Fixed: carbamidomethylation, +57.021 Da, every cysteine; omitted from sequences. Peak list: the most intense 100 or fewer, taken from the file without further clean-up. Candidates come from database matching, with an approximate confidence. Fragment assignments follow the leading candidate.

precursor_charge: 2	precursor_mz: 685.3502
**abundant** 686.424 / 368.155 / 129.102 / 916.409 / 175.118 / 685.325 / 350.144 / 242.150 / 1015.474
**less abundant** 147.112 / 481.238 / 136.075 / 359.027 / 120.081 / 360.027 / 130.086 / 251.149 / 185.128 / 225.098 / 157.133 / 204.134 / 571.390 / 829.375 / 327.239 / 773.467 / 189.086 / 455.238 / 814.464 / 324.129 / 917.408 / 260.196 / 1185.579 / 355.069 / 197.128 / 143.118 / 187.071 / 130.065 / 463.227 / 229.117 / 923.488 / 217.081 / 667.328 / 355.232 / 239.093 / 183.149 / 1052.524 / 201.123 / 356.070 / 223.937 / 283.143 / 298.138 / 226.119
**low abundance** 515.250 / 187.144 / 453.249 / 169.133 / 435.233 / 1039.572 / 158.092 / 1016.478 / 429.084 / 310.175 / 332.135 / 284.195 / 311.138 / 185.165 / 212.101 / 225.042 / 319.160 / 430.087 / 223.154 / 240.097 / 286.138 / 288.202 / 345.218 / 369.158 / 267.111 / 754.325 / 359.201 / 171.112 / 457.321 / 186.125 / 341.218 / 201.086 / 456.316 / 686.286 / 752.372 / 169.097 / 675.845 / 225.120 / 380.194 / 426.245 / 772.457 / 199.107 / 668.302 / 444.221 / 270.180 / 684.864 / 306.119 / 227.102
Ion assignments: a2 (157.133), y1-NH3 (158.092), y1 (175.118), b2 (185.128), int AGP (226.119), b3 (242.150), int GLV (270.180), int LGL (284.195), a4 (327.239), b4 (355.232), y4 (444.221), y5 (515.250), y8 (829.375), y9 (916.409), y9 isotope (917.408), y10 (1015.474), y10 isotope (1016.478), y12 (1185.579)
Possible peptides:
#1 ALGLVSGQEAGPDR: very strong, 99%
PTMs: none
Molecular formula: C57H96N18O21
Explained intensity: 23%
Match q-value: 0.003
Neutral mass: 1368.686 Da

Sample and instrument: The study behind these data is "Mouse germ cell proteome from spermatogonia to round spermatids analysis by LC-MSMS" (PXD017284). Origin (species): Mus musculus. Conditions of this sample: material: male germ cells; fraction: fraction 1. Proteins were cut into peptides with trypsin. Instrument and fragmentation method: Q Exactive HF, HCD.